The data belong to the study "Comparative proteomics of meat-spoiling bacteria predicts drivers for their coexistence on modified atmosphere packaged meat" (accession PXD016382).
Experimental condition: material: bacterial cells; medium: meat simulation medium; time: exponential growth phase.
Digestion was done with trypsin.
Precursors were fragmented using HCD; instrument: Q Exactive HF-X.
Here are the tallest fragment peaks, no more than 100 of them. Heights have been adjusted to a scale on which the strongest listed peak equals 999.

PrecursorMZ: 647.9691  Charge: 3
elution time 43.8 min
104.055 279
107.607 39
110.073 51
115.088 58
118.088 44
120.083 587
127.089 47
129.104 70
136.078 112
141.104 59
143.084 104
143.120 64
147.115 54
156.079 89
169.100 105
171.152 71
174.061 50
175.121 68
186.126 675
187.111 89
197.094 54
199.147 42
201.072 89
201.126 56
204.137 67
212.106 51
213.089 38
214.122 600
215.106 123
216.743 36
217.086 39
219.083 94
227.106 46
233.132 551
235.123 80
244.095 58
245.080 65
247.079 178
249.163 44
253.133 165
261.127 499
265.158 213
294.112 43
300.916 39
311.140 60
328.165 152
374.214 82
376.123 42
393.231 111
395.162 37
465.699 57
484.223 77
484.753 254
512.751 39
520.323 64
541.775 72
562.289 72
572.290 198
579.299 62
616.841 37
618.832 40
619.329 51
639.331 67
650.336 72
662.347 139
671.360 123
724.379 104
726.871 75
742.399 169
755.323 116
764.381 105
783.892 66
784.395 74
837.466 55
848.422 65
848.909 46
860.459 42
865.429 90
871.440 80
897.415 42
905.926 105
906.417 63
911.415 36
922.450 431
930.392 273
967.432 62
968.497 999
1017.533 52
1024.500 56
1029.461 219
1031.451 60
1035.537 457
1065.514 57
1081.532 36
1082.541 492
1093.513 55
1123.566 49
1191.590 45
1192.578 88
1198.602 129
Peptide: MDENESLVLRPMNC[Carbamidomethyl]PH [90%]
Precursor mass error: +16.0 ppm
Intensity explained: 15%
Observed mass: 1940.885 Da
Residues whose order the peaks leave open: R10-C14
Assignments:
immonium M 104.06
immonium H 110.07
y1 156.08
a2 219.08
y2-H2O 235.12
b2 247.08
y2 253.13
b3 376.12
y8++ 512.75
y9++ 562.29
y10++ 618.83
y10++ M+1 619.33
y11++ 662.35
y12++ 726.87
y13++ 783.89
y13++ M+1 784.40
y14++ 848.42
y15-NH3++ 897.42
y15++ 905.93
y7 911.42
y8 1024.50
y9 1123.57